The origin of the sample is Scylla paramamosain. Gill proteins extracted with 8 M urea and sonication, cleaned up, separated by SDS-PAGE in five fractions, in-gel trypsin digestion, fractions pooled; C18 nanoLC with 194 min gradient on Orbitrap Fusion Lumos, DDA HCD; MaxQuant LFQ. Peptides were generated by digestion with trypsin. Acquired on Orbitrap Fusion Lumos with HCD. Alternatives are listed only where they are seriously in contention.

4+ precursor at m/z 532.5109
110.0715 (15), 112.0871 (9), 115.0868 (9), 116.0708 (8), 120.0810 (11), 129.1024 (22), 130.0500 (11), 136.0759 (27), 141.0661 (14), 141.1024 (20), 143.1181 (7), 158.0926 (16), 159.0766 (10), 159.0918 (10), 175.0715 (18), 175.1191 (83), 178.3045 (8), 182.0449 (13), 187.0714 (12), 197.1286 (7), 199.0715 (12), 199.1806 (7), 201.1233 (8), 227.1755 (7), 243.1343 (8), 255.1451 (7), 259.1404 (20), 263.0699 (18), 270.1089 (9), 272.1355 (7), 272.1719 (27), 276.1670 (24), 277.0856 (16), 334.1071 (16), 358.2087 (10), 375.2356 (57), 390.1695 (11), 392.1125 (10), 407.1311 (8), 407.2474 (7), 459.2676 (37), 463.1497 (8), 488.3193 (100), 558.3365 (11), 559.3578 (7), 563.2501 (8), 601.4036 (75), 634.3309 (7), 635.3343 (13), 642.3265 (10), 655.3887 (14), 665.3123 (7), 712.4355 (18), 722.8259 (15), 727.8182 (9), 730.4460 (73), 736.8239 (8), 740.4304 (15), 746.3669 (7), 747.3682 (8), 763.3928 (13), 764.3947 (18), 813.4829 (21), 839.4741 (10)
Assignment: DSSTDRGSYRYPSPVGINR - 90%
Chemical formula: C89H139N29O32; Precursor error: +0.2 ppm; Share of listed intensity explained: 24%; Bonds covered: 7 of 18
Marked peaks: y1 (175.1191) | y4 (459.2676) | imm. Y (136.0759) | a2 (175.0715) | y1-NH3 (158.0926) | y6 (655.3887) | y5 (558.3365) | y17+++ (642.3265) | y8 (839.4741) | b13-H2O++ (727.8182) | imm. R-NH3 (112.0871) | b13++ (736.8239) | b10++ (563.2501) | y2-NH3 (272.1355)
Likely also present: ADM[Oxidation]ELIVTR, charge 2, m/z 532.28; its peaks: b2 (187.0714) | y2 (276.1670) | b3 (334.1071) | y3 (375.2356) | b4 (463.1497) | y4 (488.3193) | y5 (601.4036) | y6 (730.4460)